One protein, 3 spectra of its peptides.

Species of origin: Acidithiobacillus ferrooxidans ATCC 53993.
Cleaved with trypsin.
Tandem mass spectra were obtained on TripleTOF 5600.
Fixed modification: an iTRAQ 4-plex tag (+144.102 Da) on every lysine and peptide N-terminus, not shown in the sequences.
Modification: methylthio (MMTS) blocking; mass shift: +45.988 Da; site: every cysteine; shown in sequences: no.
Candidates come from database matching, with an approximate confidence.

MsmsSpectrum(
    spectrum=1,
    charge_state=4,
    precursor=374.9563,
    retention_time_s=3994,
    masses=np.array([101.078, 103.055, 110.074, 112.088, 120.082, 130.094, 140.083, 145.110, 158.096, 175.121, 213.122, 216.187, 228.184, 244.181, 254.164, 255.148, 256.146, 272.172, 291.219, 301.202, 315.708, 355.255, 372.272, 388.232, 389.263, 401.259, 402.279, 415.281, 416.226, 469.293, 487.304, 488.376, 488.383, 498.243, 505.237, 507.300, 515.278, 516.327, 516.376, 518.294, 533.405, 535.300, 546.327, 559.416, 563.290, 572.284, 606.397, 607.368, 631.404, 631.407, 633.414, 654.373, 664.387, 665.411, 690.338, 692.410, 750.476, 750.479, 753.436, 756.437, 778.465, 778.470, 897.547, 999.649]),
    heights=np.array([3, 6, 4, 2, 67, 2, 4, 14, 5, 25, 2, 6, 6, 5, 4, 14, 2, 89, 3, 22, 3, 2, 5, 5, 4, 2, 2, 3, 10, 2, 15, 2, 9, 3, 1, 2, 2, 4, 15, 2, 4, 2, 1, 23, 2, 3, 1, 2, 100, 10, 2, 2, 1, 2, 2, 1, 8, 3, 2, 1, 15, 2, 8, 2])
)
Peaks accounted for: 112.088 imm R-NH3 | 120.082 imm F | 145.110 cleaved tag | 175.121 y1 | 216.187 a1 | 244.181 b1 | 254.164 y2-H2O | 255.148 y2-NH3 | 272.172 y2 | 388.232 internal-KD | 488.383 a2 | 516.376 b2 | 535.300 internal-KDF | 572.284 y5 | 631.404 b3 | 750.479 a4 | 778.470 b4
Best candidate: VKDFFGQDPR
Est. probability: 0.99

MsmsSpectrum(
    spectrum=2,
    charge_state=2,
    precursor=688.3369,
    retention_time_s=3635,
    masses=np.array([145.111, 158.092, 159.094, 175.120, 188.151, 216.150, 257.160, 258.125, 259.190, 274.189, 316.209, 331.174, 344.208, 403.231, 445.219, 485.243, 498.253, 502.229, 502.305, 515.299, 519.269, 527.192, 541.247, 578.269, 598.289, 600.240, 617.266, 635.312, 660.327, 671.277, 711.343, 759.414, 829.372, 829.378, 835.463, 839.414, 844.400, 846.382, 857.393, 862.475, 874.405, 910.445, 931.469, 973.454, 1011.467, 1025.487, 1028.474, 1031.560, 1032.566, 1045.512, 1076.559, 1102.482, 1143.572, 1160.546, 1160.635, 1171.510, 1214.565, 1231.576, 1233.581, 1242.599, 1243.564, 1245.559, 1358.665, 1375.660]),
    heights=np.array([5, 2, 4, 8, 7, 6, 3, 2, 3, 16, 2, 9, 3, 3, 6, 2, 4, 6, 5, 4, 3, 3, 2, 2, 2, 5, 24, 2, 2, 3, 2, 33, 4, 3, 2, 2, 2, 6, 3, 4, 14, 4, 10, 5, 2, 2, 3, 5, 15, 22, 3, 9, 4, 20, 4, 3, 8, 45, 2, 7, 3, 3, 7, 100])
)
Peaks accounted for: 145.111 cleaved tag | 158.092 y1-NH3 | 159.094 imm W | 175.120 y1 | 188.151 a1 | 216.150 b1 | 257.160 y2-NH3 | 258.125 internal-AW | 274.189 y2 | 331.174 b2 | 403.231 y3 | 445.219 b3 | 502.229 b4 | 502.305 y4 | 600.240 b5-NH3 | 617.266 b5 | 671.277 b6-NH3 | 759.414 y6 | 931.469 y8 | 973.454 b8 | 1028.474 y9-NH3 | 1045.512 y9 | 1102.482 b9 | 1160.546 y10
Best candidate: ADNGDAWVEVR
Est. probability: 0.99

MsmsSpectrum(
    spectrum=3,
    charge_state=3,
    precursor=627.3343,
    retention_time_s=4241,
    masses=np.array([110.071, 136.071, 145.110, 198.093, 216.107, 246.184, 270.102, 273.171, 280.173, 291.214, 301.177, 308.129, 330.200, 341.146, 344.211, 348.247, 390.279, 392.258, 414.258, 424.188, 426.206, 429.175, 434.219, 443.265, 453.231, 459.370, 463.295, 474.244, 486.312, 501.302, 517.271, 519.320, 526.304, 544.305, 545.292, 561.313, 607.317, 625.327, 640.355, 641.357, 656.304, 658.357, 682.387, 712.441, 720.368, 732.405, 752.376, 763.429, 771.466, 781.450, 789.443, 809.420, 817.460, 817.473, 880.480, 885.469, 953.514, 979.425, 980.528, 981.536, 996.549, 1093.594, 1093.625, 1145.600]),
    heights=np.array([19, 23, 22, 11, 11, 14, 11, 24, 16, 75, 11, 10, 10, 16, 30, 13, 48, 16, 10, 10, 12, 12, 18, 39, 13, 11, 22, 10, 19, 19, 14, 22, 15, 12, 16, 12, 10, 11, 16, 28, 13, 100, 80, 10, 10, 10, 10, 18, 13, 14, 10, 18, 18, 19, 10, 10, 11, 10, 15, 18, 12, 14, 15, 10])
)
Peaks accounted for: 145.110 cleaved tag | 273.171 b1 | 291.214 y1 | 341.146 internal-NPE | 344.211 b2 | 390.279 y2 | 443.265 b3 | 501.302 y3-H2O | 519.320 y3 | 526.304 b4-H2O | 640.355 b5-H2O | 658.357 b5 | 682.387 y4 | 763.429 y5-H2O | 781.450 y5 | 996.549 y7
Best candidate: QAVTNPENTVYEVK
Est. probability: 0.99

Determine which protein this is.
Chaperone protein DnaK (dnaK, B5ENA3).

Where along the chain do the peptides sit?
QAVTNPENTVYEVK (57-70), ADNGDAWVEVR (96-106), VKDFFGQDPR (353-362).

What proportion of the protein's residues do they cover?
35 out of 634 residues (6%).